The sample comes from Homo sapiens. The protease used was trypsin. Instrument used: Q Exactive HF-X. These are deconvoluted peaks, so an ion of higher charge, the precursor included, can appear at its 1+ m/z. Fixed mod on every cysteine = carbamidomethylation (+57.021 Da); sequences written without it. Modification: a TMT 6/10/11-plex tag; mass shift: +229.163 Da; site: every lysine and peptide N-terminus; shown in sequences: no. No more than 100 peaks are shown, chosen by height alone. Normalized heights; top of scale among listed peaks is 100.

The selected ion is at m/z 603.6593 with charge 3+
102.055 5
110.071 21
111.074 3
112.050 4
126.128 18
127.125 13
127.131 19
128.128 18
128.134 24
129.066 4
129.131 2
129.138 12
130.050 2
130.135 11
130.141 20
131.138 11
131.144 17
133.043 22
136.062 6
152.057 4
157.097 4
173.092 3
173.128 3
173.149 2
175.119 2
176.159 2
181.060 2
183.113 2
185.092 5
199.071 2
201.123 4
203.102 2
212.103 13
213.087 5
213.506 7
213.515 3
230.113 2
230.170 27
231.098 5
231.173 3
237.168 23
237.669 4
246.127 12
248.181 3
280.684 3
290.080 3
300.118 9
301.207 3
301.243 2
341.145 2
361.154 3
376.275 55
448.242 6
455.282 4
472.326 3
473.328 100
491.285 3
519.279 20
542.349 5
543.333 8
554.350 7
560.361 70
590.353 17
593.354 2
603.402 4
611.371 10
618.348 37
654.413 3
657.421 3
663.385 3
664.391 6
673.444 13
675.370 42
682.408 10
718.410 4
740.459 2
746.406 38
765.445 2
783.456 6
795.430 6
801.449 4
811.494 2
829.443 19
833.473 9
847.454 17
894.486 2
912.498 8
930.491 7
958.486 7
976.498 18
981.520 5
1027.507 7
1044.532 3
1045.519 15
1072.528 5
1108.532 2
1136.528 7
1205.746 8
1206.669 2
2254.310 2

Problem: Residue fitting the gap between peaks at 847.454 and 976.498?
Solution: The residue mass of glutamate (E) is 129.043, which matches the gap of 129.044.

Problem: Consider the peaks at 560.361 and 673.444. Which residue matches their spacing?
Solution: Spacing 113.083 -> leucine or isoleucine (L/I), residue mass 113.084.

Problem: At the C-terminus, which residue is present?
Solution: That is lysine (K).

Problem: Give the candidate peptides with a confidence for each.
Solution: AM[+15.9949]AVGATECISPK (very strong, 99%)

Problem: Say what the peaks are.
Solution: y(2)+ 473.328, y(3)+ 560.361, y(1)+ 376.275, b(5)+ 675.370, b(6)+ 746.406, b(4)+ 618.348, intact tag 230.170, reporter 128.134, y(2)++ 237.168, imm C(cam) 133.043, b(3)+ 519.279, reporter 130.141, reporter 127.131, b(7)-H2O+ 829.443, reporter 126.128, reporter 128.128, b(8)+ 976.498, reporter 131.144, b(7)+ 847.454, a(4)+ 590.353, internal-GAT-H2O 212.103, y(4)+ 673.444, reporter 127.125, reporter 129.138, reporter 130.135, reporter 131.138, b(5)-CH4SO+ 611.371, b(6)-CH4SO+ 682.408, y(5)+ 833.473, b(8)-CH4SO+ 912.498, y(3)-NH3+ 543.333, b(8)-H2O+ 958.486, b(9)+ 1136.528, b(4)-CH4SO+ 554.350, b(7)-CH4SO+ 783.456, b(2)+ 448.242, b(9)-CH4SO+ 1072.528, imm E 102.055, internal-TE 231.098, y(3)-H2O+ 542.349, internal-TE-H2O 213.087, internal-SP 185.092, internal-GA 129.066, a(6)+ 718.410, y(2)++ isotope 237.669, internal-IS 201.123, internal-VG 157.097, b(3)-CH4SO+ 455.282, a(3)+ 491.285, internal-CIS 361.154, internal-AT 173.092, internal-EC 290.080, y(3)++ 280.684, b(1)+ 301.207, intact tag isotope 231.173, internal-IS-CO 173.128, a(9)+ 1108.532, internal-TE-CO 203.102, internal-IS-H2O 183.113, internal-GAT 230.113, reporter 129.131

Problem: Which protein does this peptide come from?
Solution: All-trans-retinol dehydrogenase [NAD(+)] ADH7 (ADH7, P40394), residues 244 to 256.

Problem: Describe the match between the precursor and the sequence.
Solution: The calculated m/z is 603.6599, so the error is -0.9 ppm.